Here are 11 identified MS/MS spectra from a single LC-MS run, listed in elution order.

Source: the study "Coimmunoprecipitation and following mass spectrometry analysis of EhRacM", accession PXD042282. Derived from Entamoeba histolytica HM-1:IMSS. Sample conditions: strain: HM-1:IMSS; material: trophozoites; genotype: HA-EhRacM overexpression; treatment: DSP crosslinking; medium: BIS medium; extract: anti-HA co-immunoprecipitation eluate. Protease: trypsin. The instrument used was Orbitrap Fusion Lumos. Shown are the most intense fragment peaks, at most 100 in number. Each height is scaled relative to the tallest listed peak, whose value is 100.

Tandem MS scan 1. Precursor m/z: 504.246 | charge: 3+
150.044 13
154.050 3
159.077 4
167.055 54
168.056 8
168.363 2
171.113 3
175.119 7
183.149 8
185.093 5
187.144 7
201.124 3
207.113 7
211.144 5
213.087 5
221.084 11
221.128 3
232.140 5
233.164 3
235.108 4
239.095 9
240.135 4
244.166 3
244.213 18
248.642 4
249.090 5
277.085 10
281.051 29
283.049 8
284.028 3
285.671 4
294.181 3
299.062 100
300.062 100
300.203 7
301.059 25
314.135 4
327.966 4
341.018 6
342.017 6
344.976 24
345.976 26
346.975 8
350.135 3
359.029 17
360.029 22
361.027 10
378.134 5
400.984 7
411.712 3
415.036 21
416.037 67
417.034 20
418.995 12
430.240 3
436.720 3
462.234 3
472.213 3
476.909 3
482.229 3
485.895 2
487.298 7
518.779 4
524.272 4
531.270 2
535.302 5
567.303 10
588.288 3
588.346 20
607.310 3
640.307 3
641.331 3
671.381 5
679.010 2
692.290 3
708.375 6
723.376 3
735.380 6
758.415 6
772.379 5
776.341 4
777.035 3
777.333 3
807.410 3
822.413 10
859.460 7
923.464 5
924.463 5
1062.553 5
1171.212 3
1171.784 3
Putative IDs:
- M[Oxidation]ETPITSM[Oxidation]TSRPK (confidence 90%)
Chemical formula: C61H107N17O23S2 | Calculated mass: 1509.7167 Da | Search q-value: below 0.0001
Fragment assignments: b2-CH4SO 213.087; y2 244.166; a2 249.090; b2 277.085; y5-H2O++ 285.671; b3-CH4SO 314.135; a3 350.135; b3 378.134; y7++ 411.712; y8++ 462.234; y4 487.298; y9++ 518.779; b5-CH4SO 524.272; y10-CH4SO++ 535.302; y10++ 567.303; y5 588.346; y6-CH4SO 671.381; y6 735.380; y7-CH4SO 758.415; b7 776.341; y7 822.413; y8-CH4SO 859.460; y8 923.464; y8 13C 924.463

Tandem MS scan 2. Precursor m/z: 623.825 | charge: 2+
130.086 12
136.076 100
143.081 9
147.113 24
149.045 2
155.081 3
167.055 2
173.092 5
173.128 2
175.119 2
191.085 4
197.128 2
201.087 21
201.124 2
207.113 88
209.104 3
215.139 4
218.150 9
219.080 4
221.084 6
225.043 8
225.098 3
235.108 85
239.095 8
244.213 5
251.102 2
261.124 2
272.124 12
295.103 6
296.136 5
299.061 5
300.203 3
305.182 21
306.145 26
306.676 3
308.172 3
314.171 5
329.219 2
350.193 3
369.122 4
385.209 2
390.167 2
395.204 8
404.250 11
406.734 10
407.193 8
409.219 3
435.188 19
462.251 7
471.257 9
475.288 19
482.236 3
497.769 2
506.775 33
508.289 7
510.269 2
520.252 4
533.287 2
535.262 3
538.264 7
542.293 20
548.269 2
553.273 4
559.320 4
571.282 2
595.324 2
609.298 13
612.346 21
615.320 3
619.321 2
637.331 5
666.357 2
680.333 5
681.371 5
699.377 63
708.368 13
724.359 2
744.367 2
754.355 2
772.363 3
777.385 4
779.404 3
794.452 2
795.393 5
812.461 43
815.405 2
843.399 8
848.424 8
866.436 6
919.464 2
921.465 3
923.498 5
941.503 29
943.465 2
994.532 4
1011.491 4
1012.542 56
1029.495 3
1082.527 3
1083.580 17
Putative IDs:
- YAAEISHAVSAK (confidence 99%)
Chemical formula: C55H87N15O18 | Calculated mass: 1245.6354 Da | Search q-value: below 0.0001
Fragment assignments: y1-NH3 130.086; imm. Y 136.076; internal AA 143.081; y1 147.113; internal AE-CO 173.092; internal AE 201.087; y2-NH3 201.124; a2 207.113; internal HA 209.104; y2 218.150; internal SH 225.098; b2 235.108; internal AAE 272.124; internal SHA 296.136; y3 305.182; b3 306.145; y6++ 306.676; internal HAV 308.172; internal AEI 314.171; y7++ 350.193; internal AAEI 385.209; internal SHAV 395.204; y4 404.250; y8++ 406.734; a4 407.193; internal ISHA 409.219; b4 435.188; y9-H2O++ 462.251; y9++ 471.257; y5 475.288; y10-H2O++ 497.769; y10++ 506.775; y11-H2O++ 533.287; y11++ 542.293; b5 548.269; y6-NH3 595.324; y6 612.346; y7-H2O 681.371; y7 699.377; a7 744.367; b7-H2O 754.355; b7 772.363; y8-H2O 794.452; y8 812.461; a8 815.405; b8 843.399; y9-H2O 923.498; y9 941.503; y10-H2O 994.532; b10-H2O 1011.491; y10 1012.542; b10 1029.495; b11-H2O 1082.527; y11 1083.580

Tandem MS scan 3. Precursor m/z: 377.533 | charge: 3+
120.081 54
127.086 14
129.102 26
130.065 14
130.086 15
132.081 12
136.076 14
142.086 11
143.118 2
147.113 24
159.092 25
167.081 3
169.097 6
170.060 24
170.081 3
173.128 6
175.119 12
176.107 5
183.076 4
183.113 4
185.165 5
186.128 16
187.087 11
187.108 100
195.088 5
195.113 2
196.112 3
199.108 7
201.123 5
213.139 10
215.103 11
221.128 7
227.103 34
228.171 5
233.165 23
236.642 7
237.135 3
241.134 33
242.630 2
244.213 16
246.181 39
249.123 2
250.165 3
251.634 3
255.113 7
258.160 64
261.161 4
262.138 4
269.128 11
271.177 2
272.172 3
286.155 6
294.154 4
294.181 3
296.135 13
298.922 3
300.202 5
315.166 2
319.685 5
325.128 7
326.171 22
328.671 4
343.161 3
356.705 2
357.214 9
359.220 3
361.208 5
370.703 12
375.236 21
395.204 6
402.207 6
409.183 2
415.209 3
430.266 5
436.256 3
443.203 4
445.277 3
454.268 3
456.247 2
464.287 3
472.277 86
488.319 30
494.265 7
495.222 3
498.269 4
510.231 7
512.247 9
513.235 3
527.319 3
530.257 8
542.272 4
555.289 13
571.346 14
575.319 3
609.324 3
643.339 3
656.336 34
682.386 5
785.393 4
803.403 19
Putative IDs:
- DVIFTGHVDK (confidence 99%)
Chemical formula: C51H79N13O16 | Calculated mass: 1129.5768 Da | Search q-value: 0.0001
Fragment assignments: imm. F 120.081; y1-H2O 129.102; y1-NH3 130.086; y1 147.113; a2 187.108; b2 215.103; y2 262.138; internal GHV 294.154; internal TGH 296.135; y6++ 328.671; y3 361.208; internal TGHV 395.204; y7++ 402.207; internal GHVD 409.183; internal FTGH 443.203; y4 498.269; y5 555.289; y6 656.336; y7-H2O 785.393; y7 803.403

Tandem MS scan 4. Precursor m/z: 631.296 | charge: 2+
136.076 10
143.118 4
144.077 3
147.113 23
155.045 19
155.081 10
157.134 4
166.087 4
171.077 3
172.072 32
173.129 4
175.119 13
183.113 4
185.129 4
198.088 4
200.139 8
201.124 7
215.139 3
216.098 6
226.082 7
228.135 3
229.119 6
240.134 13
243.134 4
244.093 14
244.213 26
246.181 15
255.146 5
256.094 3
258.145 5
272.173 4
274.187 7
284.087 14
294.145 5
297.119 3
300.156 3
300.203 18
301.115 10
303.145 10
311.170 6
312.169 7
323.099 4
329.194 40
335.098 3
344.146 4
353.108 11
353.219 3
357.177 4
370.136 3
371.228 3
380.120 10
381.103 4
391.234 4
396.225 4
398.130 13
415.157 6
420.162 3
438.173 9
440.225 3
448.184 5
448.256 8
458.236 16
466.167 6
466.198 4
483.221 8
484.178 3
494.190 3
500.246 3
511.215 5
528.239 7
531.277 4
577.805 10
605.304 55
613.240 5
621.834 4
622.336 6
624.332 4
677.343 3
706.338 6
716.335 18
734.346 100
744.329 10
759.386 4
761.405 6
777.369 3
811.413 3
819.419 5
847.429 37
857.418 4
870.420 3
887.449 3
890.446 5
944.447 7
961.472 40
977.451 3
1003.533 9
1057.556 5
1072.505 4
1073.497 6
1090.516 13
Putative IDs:
- GNENIEFEGPR (confidence 99%)
Chemical formula: C53H80N16O20 | Calculated mass: 1260.5735 Da | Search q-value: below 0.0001
Fragment assignments: a2 144.077; b2-NH3 155.045; internal GP 155.081; b2 172.072; y1 175.119; internal NI-CO 200.139; internal IE-CO 215.139; internal NE-CO 216.098; internal NE-H2O 226.082; internal NI 228.135; internal IE 243.134; internal NE 244.093; y2-NH3 255.146; y2 272.173; b3-NH3 284.087; b3 301.115; y3-NH3 312.169; y3 329.194; internal ENI 357.177; b4-NH3 398.130; b4 415.157; y4-H2O 440.225; y4 458.236; a5 500.246; b5-NH3 511.215; b5 528.239; y5 605.304; y6-H2O 716.335; y6 734.346; y7 847.429; y8-NH3 944.447; y8 961.472; y9-H2O 1072.505; y9-NH3 1073.497; y9 1090.516
Another precursor seems to contribute: EKLESELADVK (2+), giving y1 147.113; y2 246.181; b2 258.145; b3 371.228; y7 761.405; y8 890.446; y9 1003.533

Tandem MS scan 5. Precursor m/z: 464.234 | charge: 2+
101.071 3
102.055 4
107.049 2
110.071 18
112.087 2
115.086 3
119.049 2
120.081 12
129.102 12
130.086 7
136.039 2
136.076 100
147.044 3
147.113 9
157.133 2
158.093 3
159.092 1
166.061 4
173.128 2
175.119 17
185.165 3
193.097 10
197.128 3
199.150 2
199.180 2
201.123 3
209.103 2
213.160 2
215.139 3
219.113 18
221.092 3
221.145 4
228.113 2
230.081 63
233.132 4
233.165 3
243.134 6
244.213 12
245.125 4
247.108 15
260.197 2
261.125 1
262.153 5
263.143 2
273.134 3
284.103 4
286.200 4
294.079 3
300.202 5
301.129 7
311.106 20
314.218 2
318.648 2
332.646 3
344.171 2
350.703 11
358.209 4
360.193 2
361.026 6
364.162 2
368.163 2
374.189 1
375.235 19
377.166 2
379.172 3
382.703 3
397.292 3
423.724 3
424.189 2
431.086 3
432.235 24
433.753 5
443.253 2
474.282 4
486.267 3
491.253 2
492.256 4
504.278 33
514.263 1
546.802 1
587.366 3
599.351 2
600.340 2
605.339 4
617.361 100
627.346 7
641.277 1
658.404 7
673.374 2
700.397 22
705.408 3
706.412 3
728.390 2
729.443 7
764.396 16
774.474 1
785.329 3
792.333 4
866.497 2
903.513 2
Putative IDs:
- YM[Oxidation]IELSR (confidence 99%)
Chemical formula: C40H66N10O13S | Calculated mass: 926.4532 Da | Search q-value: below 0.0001
Fragment assignments: imm. E 102.055; imm. R-NH3 112.087; imm. Y 136.076; y1-NH3 158.093; internal LS-CO 173.128; y1 175.119; internal LS 201.123; internal IE-CO 215.139; internal M[Oxidation]I-CO 233.132; internal IE 243.134; y2-NH3 245.125; b2-CH4SO 247.108; internal M[Oxidation]I 261.125; y2 262.153; b2 311.106; y6-CH4SO++ 350.703; y3-NH3 358.209; b3-CH4SO 360.193; y6-NH3++ 374.189; y3 375.235; y6++ 382.703; b3 424.189; parent-CH4SO++ 432.235; internal IELS 443.253; y4-H2O 486.267; y4 504.278; y5-H2O 599.351; y5-NH3 600.340; y5 617.361; y6-CH4SO 700.397; y6 764.396
Another precursor seems to contribute: YHPEHAAILWR (3+), giving b2 301.129; y3 474.282; y4 587.366; y5 658.404; y6 729.443; y7 866.497

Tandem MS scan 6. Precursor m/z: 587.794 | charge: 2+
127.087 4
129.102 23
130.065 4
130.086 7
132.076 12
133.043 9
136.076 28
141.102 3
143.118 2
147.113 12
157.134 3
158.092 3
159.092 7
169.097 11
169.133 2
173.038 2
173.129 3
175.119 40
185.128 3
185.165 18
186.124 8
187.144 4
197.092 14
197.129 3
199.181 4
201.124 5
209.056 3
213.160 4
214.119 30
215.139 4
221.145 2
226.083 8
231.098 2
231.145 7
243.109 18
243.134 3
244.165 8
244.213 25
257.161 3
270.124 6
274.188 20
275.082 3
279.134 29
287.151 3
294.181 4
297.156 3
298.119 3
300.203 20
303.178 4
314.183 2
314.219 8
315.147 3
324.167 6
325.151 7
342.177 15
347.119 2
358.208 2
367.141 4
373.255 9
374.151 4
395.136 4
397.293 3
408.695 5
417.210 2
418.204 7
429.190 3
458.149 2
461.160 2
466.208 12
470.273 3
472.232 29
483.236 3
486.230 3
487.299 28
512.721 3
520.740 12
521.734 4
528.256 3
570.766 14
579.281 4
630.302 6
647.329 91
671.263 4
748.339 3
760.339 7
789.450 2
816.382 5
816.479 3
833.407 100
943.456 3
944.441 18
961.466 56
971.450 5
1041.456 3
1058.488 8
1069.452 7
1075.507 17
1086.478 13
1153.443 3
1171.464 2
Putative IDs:
- VNQWC[Carbamidomethyl]NVVR (confidence 99%)
Chemical formula: C50H79N17O14S | Calculated mass: 1173.5713 Da | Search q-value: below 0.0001
Fragment assignments: imm. C(cam) 133.043; y1-NH3 158.092; imm. W 159.092; y1 175.119; a2 186.124; b2-NH3 197.092; b2 214.119; internal NQ 243.109; y2-NH3 257.161; y2 274.188; internal C[Carbamidomethyl]N 275.082; internal QW-CO 287.151; a3 314.183; internal QW 315.147; y5++ 324.167; b3-NH3 325.151; b3 342.177; internal WC[Carbamidomethyl] 347.119; y3 373.255; internal C[Carbamidomethyl]NV 374.151; y6-NH3++ 408.695; y6++ 417.210; internal NQW 429.190; internal WC[Carbamidomethyl]N 461.160; y4-NH3 470.273; y4 487.299; b4 528.256; parent-NH3++ 579.281; y5-NH3 630.302; y5 647.329; b5-NH3 671.263; y6-NH3 816.382; y6 833.407; y7-NH3 944.441; y7 961.466; y8-NH3 1058.488; y8 1075.507

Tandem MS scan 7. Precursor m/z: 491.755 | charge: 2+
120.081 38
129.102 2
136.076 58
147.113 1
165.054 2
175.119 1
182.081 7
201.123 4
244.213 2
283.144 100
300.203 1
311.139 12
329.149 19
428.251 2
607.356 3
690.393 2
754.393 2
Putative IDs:
- DIM[Oxidation]YVGIR (confidence 90%)
Chemical formula: C43H71N11O13S | Calculated mass: 981.4954 Da | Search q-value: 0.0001
Fragment assignments: imm. Y 136.076; y1 175.119; a2 201.123; y5 607.356; y6-CH4SO 690.393; y6 754.393

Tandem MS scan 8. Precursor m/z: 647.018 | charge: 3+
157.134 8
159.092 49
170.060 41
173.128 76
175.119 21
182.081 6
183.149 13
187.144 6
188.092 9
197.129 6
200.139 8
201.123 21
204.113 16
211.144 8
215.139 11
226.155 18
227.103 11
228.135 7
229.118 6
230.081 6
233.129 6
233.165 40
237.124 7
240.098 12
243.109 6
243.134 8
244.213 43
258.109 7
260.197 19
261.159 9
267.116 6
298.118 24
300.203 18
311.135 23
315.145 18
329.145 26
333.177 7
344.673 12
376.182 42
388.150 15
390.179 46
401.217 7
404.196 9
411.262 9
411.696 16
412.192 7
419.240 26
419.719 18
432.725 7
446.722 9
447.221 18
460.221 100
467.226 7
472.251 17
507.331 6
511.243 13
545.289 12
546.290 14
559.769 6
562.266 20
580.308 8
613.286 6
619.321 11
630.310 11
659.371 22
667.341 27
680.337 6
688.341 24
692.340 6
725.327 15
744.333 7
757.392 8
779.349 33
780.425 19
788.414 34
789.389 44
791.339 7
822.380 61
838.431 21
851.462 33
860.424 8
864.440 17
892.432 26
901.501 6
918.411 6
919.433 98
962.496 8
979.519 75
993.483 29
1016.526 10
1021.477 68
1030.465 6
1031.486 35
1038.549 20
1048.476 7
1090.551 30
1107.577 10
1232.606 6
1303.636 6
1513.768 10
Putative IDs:
- SIPKPIASEDIELVNGEK (confidence 90%)
Chemical formula: C85H143N21O30 | Calculated mass: 1938.0310 Da | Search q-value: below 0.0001
Fragment assignments: a2 173.128; b2 201.123; y3 333.177; y4 447.221; y5 546.290; y16+++ 580.308; y6 659.371; y14++ 757.392; y7 788.414; y8 901.501; y9 1016.526; b10 1038.549; y11 1232.606; y12 1303.636; y14 1513.768

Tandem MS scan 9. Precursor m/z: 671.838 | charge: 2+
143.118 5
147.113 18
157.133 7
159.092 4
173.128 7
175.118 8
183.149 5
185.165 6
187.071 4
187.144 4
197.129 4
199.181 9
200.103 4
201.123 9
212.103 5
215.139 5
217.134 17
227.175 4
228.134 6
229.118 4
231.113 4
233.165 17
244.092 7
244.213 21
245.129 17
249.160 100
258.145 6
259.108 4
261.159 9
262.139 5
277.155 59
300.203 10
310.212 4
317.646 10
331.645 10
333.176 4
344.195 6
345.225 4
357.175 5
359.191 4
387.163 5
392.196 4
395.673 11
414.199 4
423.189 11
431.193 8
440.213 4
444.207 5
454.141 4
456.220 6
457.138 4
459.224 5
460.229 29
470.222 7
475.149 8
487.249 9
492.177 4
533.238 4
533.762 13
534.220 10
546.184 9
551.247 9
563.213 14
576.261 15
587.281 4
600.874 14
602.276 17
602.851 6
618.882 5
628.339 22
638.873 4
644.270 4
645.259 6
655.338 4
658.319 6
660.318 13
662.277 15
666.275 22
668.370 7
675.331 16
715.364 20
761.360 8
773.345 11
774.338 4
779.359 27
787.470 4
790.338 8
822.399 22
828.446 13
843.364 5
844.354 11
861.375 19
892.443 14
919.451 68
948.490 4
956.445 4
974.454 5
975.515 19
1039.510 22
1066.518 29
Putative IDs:
- YIFPFVDQADK (confidence 99%)
Chemical formula: C65H91N13O18 | Calculated mass: 1341.6605 Da | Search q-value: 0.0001
Fragment assignments: y1 147.113; a2 249.160; y2 262.139; b2 277.155; y3 333.176; internal PFV 344.195; internal FPF 392.196; internal VDQA 414.199; y4-NH3 444.207; internal PFVD 459.224; y8++ 460.229; y9++ 533.762; y5 576.261; internal PFVDQ 587.281; internal PFVDQA 658.319; y6 675.331; y7 822.399; y8 919.451; y9 1066.518

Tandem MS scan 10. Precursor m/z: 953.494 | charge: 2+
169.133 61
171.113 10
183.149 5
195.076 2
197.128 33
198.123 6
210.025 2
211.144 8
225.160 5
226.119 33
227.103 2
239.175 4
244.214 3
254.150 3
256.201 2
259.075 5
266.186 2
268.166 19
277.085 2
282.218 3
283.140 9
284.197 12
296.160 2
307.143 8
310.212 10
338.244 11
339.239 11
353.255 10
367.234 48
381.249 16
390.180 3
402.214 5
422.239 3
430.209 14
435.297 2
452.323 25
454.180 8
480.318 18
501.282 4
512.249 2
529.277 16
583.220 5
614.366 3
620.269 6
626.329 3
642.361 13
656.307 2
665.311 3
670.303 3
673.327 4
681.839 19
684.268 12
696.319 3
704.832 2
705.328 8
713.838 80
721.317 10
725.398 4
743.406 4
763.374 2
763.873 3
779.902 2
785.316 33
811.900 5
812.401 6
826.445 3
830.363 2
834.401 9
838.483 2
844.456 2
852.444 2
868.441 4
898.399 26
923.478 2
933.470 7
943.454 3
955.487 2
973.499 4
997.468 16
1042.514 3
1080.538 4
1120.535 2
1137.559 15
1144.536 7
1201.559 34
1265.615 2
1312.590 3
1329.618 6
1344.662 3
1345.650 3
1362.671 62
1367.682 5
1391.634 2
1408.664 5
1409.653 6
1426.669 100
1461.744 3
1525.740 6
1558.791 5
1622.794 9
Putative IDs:
- IGLPVPQGFVITTEM[Oxidation]C[Carbamidomethyl]K (confidence 99%)
Chemical formula: C85H140N20O25S2 | Calculated mass: 1904.9740 Da | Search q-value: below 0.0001
Fragment assignments: internal PV-CO 169.133; b2 171.113; internal LP-CO 183.149; internal PV 197.128; internal PQ-CO 198.123; internal LP 211.144; internal PQ 226.119; a3 256.201; internal EM[Oxidation]-H2O 259.075; b3-H2O 266.186; internal GLP 268.166; internal EM[Oxidation] 277.085; internal PQG 283.140; b3 284.197; y2 307.143; internal LPV 310.212; a4 353.255; internal GLPV 367.234; b4 381.249; y3-CH4SO 390.180; internal PVPQ 422.239; internal PQGF 430.209; a5 452.323; y3 454.180; b5 480.318; internal PQGFV 529.277; y4 583.220; y5-CH4SO 620.269; internal PVPQGF 626.329; internal PQGFVI 642.361; y11-H2O++ 656.307; y11++ 665.311; y12-CH4SO++ 681.839; y5 684.268; y12-H2O++ 704.832; y12-NH3++ 705.328; y12++ 713.838; y6-CH4SO 721.317; y13++ 763.374; y13++ 13C 763.873; y14-CH4SO++ 779.902; y6 785.316; y14++ 811.900; y14++ 13C 812.401; y7-CH4SO 834.401; y15++ 868.441; y7 898.399; y8-CH4SO 933.470; y8 997.468; y9-CH4SO 1080.538; y10-CH4SO 1137.559; y9 1144.536; y10 1201.559; y11-CH4SO 1265.615; y11-NH3 1312.590; y11 1329.618; y12-CH4SO 1362.671; y12-H2O 1408.664; y12-NH3 1409.653; y12 1426.669; y13-CH4SO 1461.744; y13 1525.740; y14-CH4SO 1558.791; y14 1622.794

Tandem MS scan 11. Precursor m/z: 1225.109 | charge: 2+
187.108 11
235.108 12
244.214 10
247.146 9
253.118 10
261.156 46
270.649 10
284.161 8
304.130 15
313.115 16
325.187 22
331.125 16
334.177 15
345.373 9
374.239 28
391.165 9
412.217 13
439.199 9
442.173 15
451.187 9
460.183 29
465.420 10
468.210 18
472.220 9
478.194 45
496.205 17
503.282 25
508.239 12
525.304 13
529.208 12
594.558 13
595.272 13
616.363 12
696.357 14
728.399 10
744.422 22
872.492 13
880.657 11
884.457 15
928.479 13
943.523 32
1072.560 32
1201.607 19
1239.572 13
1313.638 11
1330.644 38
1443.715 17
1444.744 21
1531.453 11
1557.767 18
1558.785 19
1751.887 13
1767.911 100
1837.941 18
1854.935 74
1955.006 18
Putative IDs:
- SSSSFVSPLNIEEEAQQLEINK (confidence 99%)
Chemical formula: C105H169N27O40 | Calculated mass: 2448.2020 Da | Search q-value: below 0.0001
Fragment assignments: internal VS 187.108; internal SF 235.108; internal FV 247.146; y2 261.156; internal VSP 284.161; internal PLN 325.187; b4-H2O 331.125; internal SFV 334.177; y3 374.239; internal SPLN 412.217; a5 468.210; b5-H2O 478.194; b5 496.205; y4 503.282; b6 595.272; y5 616.363; internal PLNIEE 696.357; y6 744.422; y7 872.492; y15++ 884.457; y8 943.523; y9 1072.560; y10 1201.607; y11-NH3 1313.638; y11 1330.644; y12 1443.715; y13 1557.767; y15 1767.911; y16-NH3 1837.941; y16 1854.935